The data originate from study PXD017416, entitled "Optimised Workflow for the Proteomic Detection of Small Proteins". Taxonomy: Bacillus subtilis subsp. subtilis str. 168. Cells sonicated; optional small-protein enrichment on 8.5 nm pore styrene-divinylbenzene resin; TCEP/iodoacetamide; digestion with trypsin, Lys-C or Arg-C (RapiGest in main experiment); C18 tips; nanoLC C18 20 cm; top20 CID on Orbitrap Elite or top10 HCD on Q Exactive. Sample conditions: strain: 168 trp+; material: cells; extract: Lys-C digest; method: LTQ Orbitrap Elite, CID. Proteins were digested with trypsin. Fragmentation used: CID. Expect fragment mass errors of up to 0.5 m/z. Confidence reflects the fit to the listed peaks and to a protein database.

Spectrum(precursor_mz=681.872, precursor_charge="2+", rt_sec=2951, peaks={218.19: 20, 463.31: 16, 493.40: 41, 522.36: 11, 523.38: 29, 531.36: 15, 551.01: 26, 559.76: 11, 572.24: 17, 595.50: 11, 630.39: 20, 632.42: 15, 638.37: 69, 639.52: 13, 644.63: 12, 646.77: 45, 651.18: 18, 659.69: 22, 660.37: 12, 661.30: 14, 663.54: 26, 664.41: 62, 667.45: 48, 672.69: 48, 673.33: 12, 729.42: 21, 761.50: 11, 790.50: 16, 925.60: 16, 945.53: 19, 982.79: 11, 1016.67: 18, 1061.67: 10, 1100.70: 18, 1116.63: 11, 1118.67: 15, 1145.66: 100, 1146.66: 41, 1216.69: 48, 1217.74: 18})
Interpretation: VYDNIRIAAEAK
Estimated probability: 99%
Other possibilities: -
Calculated mass: 1361.7303 Da
Matched intensity: 42%
Backbone bonds with an ion: 8 of 11
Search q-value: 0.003
Order taken from the database: N4-R6, I7-A8
Assignments:
218.19 y2
493.40 y9^2
551.01 y10^2
632.42 y11^2
672.69 parent-18^2
761.50 b6
945.53 b8
1016.67 b9
1100.70 y10
1145.66 b10
1146.66 b10 iso1
1216.69 b11
1217.74 b11 iso1